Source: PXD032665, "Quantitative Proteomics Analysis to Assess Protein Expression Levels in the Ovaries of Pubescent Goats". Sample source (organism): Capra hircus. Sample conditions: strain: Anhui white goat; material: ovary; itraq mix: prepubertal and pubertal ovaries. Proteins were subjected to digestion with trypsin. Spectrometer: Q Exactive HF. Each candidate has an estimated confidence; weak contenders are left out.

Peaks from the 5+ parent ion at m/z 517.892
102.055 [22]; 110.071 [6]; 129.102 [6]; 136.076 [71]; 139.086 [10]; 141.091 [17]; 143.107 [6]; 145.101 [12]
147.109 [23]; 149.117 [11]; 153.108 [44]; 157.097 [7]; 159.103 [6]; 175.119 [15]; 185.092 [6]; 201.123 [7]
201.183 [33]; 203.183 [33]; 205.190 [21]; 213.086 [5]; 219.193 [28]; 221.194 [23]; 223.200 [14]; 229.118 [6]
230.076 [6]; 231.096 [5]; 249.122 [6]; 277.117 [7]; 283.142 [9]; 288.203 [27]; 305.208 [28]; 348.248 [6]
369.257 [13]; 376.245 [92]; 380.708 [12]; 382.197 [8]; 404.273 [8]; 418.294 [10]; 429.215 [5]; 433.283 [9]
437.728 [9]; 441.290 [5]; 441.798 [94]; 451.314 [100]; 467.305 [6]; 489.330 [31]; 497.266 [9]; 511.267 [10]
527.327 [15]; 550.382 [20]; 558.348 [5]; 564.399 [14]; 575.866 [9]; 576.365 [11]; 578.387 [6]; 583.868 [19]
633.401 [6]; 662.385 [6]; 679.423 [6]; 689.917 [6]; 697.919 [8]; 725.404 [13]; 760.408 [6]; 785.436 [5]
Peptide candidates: {"[+304.2054]-AISPDK[+304.2054]DNFYFEVK[+304.2054]": 0.99}
Chemical formula: C99[13C]21H185N26[15N]3O33
Matched intensity: 37%
Assigned peaks: y1 (451.314) | y2 (550.382) | y3 (679.423) | b1 (376.245) | b2 (489.330) | b3 (576.365) | b8++ (725.404) | b3-H2O (558.348) | a1 (348.248) | internal PDK[+304.2054]D (760.408) | imm. E (102.055) | imm. Y (136.076) | tag ion (305.208)